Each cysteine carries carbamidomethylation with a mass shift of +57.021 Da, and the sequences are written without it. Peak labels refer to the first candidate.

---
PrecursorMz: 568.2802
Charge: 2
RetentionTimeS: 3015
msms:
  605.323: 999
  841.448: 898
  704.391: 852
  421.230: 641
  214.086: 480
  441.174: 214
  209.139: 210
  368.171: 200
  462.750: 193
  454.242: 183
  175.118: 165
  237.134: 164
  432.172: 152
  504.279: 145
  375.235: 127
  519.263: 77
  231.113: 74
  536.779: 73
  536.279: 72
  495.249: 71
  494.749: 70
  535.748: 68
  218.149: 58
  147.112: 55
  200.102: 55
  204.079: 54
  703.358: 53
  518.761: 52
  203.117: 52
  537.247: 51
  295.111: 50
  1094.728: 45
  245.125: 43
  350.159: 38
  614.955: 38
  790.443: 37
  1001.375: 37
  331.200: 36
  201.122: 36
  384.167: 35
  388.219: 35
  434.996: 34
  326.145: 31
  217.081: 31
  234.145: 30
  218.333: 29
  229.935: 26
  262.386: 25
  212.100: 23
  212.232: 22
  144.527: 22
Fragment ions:
m/z 175.118: y1 +R
m/z 375.235: y3 +LS
m/z 504.279: y4 +E
m/z 605.323: y5 +T
m/z 704.391: y6 +V
m/z 841.448: y7 +H
m/z 421.230: y7^2
m/z 494.749: y8^2 +M(ox)
m/z 295.111: b2 +FM(ox)
m/z 432.172: b3 +H
m/z 245.125: y2-NH3
m/z 462.750: y8-CH4SO^2
m/z 231.113: b2-CH4SO
m/z 368.171: b3-CH4SO
m/z 536.279: prec-CH4SO^2
m/z 201.122: int(VT)
m/z 209.139: int(HV-CO)
m/z 237.134: int(HV)
m/z 384.167: int(M(ox)HV)
m/z 495.249: y8^2 isotope
m/z 536.779: prec-CH4SO^2 isotope
Shortlist:
  FM(ox)HVTELSR (secure)
PTMs: oxidation on M2
Chemical formula: C49H78N14O15S
Monoisotopic mass: 1134.5492 Da
Precursor mass error: -2.9 ppm
Matched intensity: 73%
Bonds covered: 7 of 8
Protein: UDP-N-acetylglucosamine 1-carboxyvinyltransferase (murA, Q6MRK7)
Measured neutral mass: 1134.546 Da
Order not fixed by the main ion series: L7-S8

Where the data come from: The sample: organism: Bdellovibrio bacteriovorus; material: cells; extract: whole cell extract; method: Q Exactive, HCD, 120 min gradient. Digest: trypsin. Dissociation method: HCD.